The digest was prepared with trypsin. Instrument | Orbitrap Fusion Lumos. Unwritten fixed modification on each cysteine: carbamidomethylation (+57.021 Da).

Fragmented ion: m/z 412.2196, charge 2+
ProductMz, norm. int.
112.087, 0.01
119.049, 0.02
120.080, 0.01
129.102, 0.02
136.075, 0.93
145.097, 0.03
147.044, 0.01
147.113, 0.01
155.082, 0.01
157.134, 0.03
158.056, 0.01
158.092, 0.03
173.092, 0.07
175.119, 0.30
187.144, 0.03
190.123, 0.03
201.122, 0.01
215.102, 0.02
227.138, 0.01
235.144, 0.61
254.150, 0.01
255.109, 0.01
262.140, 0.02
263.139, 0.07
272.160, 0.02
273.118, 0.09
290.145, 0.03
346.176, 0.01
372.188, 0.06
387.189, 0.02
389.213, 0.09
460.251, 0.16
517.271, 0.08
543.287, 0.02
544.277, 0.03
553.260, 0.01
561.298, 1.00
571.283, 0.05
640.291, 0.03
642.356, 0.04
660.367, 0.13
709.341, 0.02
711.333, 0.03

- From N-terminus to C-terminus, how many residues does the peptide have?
  The peptide has 7 residues.

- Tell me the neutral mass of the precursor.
  822.425 Da, found by subtracting 1.00728 from the m/z and multiplying the difference by 2.

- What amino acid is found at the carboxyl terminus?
  The residue is arginine (R).

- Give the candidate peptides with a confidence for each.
  YVTAVDR (prob. 99%)

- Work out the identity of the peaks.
  112.087 (Imm-R-NH3) | 136.075 (Imm-Y) | 145.097 (int(TA-CO)) | 155.082 (int(TA-H2O)) | 158.092 (y1-NH3) | 173.092 (int(TA)) | 175.119 (y1) | 201.122 (int(VT)) | 215.102 (int(VD)) | 235.144 (a2) | 254.150 (int(VTA-H2O)) | 263.139 (b2) | 272.160 (int(VTA)) | 273.118 (y2-NH3) | 290.145 (y2) | 346.176 (b3-H2O) | 372.188 (y3-NH3) | 387.189 (int(TAVD)) | 389.213 (y3) | 460.251 (y4) | 543.287 (y5-H2O) | 544.277 (y5-NH3) | 561.298 (y5) | 642.356 (y6-H2O) | 660.367 (y6)

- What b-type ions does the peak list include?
  b2.

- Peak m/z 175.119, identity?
  The signal at m/z 175.119 is annotated y1: the last residue (R), charge 1+.